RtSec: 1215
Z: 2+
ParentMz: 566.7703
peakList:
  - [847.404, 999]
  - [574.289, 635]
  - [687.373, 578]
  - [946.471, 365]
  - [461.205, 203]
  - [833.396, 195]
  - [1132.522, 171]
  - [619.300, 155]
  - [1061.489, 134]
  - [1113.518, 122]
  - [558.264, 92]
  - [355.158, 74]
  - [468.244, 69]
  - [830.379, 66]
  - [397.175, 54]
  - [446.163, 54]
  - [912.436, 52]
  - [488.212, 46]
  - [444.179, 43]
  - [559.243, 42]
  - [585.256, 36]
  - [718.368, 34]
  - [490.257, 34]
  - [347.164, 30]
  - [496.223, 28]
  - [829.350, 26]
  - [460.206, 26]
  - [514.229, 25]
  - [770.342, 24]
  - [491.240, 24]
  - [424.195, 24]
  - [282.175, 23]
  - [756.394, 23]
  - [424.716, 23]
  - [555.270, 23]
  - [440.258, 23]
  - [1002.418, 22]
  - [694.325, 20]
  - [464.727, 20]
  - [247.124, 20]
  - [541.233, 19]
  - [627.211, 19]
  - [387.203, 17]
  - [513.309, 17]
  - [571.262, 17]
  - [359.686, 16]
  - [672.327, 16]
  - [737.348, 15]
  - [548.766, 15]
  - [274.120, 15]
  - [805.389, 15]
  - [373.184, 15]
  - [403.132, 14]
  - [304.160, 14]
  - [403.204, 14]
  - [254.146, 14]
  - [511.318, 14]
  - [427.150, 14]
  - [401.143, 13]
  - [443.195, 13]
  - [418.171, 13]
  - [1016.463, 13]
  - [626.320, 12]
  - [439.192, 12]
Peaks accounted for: 347.16 [y3] | 461.21 [y4] | 574.29 [y5] | 687.37 [y6] | 847.40 [y7] | 946.47 [y8] | 1061.49 [y9] | 446.16 [b4] | 559.24 [b5] | 672.33 [b6] | 443.20 [y4-H2O] | 444.18 [y4-NH3] | 830.38 [y7-NH3] | 464.73 [y8-H2O 2+] | 541.23 [b5-H2O] | 418.17 [a4] | 558.26 [p-NH3 2+] | 274.12 [C[Carbamidomethyl]L internal] | 373.18 [VC[Carbamidomethyl]L internal] | 387.20 [C[Carbamidomethyl]LL internal] | 488.21 [DVC[Carbamidomethyl]L internal]
Putative peptide: ADVC[Carbamidomethyl]LLNGDR
Reliability: near certain
Precursor error: -7.2 ppm; Explained intensity: 68%; Backbone bonds with an ion: 7 of 9; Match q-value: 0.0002; Source protein: Large ribosomal subunit protein uL4m (PDIGIT_LOCUS5420, A0A9W4UCC9); Neutral mass: 1131.526 Da; Residues whose order the peaks leave open: G8-R10

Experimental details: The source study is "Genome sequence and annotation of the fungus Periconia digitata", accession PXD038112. This sample is of Periconia digitata origin. Digested with trypsin. Instrument for these spectra: timsTOF Pro.